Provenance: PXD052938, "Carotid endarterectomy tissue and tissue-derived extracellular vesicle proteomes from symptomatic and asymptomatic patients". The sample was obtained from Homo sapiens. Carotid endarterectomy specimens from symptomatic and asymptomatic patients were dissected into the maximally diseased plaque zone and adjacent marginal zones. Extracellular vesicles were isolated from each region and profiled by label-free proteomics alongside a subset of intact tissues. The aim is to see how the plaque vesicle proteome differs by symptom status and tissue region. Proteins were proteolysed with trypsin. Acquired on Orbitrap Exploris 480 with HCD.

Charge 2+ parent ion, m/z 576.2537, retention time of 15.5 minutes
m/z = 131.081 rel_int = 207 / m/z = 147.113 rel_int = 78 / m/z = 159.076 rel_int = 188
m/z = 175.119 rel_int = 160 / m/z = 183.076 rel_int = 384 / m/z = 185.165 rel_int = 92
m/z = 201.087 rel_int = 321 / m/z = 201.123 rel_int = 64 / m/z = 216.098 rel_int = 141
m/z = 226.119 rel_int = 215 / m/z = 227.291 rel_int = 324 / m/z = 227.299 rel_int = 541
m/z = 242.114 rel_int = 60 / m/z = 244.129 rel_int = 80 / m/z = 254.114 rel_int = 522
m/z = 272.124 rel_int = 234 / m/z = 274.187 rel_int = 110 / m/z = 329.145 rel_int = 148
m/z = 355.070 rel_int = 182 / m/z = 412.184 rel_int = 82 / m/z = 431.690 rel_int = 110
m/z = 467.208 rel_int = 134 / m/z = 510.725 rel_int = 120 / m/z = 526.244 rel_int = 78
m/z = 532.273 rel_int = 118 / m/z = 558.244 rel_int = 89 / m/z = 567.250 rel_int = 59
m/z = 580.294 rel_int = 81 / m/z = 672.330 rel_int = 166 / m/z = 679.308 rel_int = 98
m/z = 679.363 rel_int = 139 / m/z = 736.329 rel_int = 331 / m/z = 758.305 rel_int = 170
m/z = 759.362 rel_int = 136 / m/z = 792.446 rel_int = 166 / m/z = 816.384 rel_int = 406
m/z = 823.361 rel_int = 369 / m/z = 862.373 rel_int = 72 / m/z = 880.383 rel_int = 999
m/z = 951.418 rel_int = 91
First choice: (ac)-ASAGSGM(ox)EEVR - very high
Chemical formula: C44H74N14O20S; Calculated mass: 1150.4925 Da; Error: +0.3 ppm; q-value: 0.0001; From protein: Transmembrane protein 47 (TMEM47, Q9BQJ4); Location: 2-12; Order not shown by the fragments: A1-S2
Peak assignments: 175.119 is y(1), 274.187 is y(2), 532.273 is y(4), 679.308 is y(5), 736.329 is y(6), 823.361 is y(7), 412.184 is y(7)^2, 880.383 is y(8), 951.418 is y(9), 201.087 is b(2), 272.124 is b(3), 329.145 is b(4), 672.330 is y(6)-CH4SO, 759.362 is y(7)-CH4SO, 816.384 is y(8)-CH4SO, 862.373 is y(8)-H2O, 431.690 is y(8)-H2O^2, 467.208 is y(9)-H2O^2, 510.725 is y(10)-H2O^2, 183.076 is b(2)-H2O, 254.114 is b(3)-H2O, 244.129 is a(3), 567.250 is prec-H2O^2, 131.081 is internal SA-CO, 159.076 is internal SA, 216.098 is internal SAG